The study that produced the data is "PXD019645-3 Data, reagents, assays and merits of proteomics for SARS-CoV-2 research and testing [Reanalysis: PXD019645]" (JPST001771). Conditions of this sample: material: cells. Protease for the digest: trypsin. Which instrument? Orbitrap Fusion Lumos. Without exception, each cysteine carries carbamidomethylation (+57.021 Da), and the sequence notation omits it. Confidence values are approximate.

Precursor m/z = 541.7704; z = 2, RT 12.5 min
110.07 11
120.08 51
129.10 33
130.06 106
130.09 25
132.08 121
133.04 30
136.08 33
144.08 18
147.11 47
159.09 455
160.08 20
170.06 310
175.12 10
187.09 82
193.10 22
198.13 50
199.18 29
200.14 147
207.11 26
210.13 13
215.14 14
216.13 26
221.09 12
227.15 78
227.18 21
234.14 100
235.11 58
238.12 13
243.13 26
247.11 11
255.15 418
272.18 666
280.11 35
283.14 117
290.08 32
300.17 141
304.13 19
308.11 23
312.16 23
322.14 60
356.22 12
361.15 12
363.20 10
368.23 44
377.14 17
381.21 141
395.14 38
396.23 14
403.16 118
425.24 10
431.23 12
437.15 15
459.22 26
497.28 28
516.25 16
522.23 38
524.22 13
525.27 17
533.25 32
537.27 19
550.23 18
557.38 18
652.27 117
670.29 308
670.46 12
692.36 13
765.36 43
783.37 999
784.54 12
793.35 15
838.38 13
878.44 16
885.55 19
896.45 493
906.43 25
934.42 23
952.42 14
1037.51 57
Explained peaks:
* 147.11 = y1 +K
* 234.14 = y2 +S
* 381.21 = y3 +F
* 670.29 = y5 +EC
* 783.37 = y6 +L
* 896.45 = y7 +L
* 300.17 = b2 +WL
* 129.10 = y1-H2O
* 130.09 = y1-NH3
* 216.13 = y2-H2O
* 363.20 = y3-H2O
* 524.22 = y4-NH3
* 652.27 = y5-H2O
* 765.36 = y6-H2O
* 878.44 = y7-H2O
* 272.18 = a2
* 533.25 = p-NH3++
* 199.18 = int(LL-CO)
* 207.11 = int(FS-CO)
* 227.18 = int(LL)
* 235.11 = int(FS)
* 290.08 = int(EC)
* 356.22 = int(LLE)
* 395.14 = int(CFS)
* 403.16 = int(LEC)
* 437.15 = int(ECF)
* 516.25 = int(LLEC)
* 550.23 = int(LECF)
* 120.08 = Imm-F
* 133.04 = Imm-C(cam)
* 159.09 = Imm-W
Top candidate: WLLECFSK 0.99
Modifications: only the fixed ones
Precursor error: -0.4 ppm
Matched intensity: 65%
Backbone bonds with an ion: 6 of 7
Observed mass: 1081.526 Da
Order taken from the database: E4-C5